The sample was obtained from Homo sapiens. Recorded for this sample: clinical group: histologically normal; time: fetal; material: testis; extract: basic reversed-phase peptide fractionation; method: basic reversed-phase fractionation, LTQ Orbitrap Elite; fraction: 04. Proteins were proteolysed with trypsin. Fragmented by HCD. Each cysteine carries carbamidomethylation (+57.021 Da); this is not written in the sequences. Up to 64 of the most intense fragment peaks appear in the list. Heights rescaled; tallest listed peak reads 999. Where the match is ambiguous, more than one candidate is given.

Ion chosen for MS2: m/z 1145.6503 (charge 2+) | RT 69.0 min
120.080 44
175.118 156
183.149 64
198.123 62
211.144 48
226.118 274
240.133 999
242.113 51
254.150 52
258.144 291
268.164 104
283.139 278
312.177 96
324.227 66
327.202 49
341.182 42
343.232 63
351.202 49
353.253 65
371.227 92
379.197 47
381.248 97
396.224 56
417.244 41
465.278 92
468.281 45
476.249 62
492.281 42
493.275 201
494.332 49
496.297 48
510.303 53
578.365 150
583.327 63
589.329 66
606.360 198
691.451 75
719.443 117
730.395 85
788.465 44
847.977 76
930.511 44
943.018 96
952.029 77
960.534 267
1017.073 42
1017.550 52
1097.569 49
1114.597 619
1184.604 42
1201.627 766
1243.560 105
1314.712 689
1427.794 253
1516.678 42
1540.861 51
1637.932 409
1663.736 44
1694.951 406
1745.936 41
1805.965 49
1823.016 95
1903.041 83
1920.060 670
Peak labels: 120.080 (imm. F); 175.118 (y1); 183.149 (internal-LP-CO); 198.123 (internal-PQ-CO); 211.144 (internal-LP); 226.118 (internal-PQ); 240.133 (b3-H2O); 258.144 (b3); 268.164 (internal-GPL); 283.139 (internal-PQG); 312.177 (y2); 324.227 (internal-PLL); 343.232 (a4); 371.227 (b4); 381.248 (internal-GPLL); 396.224 (internal-LPQG); 468.281 (b5); 493.275 (internal-PQGPL); 496.297 (y4); 583.327 (y5); 606.360 (internal-PQGPLL); 730.395 (y6); 847.977 (y16²⁺); 930.511 (y8); 952.029 (y18-NH3²⁺); 960.534 (y18²⁺); 1017.073 (y19²⁺); 1017.550 (y9); 1097.569 (y10-NH3); 1114.597 (y10); 1184.604 (y11-NH3); 1201.627 (y11); 1314.712 (y12); 1427.794 (y13); 1637.932 (y15); 1694.951 (y16); 1823.016 (y17); 1903.041 (y18-NH3); 1920.060 (y18)
Possible identities: {"GTVLPQGPLLLSPSSLFSALHR": "99%"}
Chemical formula: C105H172N28O29; Monoisotopic mass: 2289.2845 Da; Protein's organism: Homo sapiens